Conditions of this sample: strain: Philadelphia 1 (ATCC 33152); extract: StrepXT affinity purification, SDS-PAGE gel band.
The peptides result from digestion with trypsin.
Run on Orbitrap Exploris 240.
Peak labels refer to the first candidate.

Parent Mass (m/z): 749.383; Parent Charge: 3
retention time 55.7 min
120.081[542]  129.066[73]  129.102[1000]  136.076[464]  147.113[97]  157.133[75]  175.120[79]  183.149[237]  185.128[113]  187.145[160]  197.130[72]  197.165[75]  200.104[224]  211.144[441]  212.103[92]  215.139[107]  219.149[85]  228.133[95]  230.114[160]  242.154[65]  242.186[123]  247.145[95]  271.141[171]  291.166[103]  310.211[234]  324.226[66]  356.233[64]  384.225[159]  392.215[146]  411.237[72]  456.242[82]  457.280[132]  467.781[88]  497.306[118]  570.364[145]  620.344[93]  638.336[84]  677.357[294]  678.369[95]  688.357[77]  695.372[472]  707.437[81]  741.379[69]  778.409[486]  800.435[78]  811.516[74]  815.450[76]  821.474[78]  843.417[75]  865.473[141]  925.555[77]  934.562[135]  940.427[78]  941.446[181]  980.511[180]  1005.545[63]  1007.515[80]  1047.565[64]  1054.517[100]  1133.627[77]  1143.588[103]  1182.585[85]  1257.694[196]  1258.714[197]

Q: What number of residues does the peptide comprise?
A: 23 residues long.

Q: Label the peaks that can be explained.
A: 147.113: y1 +K, 291.166: y3 +GS, 392.215: y4 +T, 695.372: y7 +GFV, 865.473: y9 +GI, 980.511: y10 +D, 129.066: b2 +GA, 200.104: b3 +A, 271.141: b4 +A, 384.225: b5 +I, 497.306: b6 +L, 129.102: y1-H2O, 620.344: y6-H2O, 677.357: y7-H2O, 356.233: a5, 228.133: internal GIG, 120.081: imm. F, 136.076: imm. Y

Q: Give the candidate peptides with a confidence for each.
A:
* GAAAILVGTSDFYDGIGFVTGSK | 99%